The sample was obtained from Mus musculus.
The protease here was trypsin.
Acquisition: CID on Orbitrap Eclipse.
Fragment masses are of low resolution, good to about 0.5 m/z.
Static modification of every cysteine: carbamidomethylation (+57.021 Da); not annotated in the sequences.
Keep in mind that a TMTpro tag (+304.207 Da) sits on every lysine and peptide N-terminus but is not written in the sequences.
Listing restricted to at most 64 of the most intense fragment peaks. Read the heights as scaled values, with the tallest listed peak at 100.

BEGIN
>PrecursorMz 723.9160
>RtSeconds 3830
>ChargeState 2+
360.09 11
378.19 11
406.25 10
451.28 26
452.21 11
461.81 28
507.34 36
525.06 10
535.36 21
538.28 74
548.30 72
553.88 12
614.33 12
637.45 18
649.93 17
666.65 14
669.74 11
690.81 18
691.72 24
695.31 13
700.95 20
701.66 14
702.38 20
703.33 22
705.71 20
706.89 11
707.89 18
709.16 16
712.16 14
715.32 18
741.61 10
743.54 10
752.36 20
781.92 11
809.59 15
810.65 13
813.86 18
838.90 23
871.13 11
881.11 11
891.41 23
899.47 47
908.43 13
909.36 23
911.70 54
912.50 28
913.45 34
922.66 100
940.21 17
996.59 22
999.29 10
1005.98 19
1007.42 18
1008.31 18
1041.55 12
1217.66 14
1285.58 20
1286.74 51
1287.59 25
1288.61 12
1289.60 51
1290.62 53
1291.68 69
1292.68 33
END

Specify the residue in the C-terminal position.
That is lysine (K).

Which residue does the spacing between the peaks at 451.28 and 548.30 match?
Taking the difference yields 97.02, in agreement with proline (P), residue mass 97.05.

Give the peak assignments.
| m/z | ion |
|---|---|
| 451.28 | y(1) |
| 548.30 | y(2) |
| 695.31 | y(3) |
| 809.59 | y(4) |
| 1041.55 | y(6) |
| 406.25 | b(1) |
| 507.34 | b(2) |
| 752.36 | b(4) |
| 899.47 | b(5) |
| 996.59 | b(6) |
| 378.19 | a(1) |
| 452.21 | y(1) isotope |

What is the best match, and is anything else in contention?
TTMNFPK
P(correct): 0.99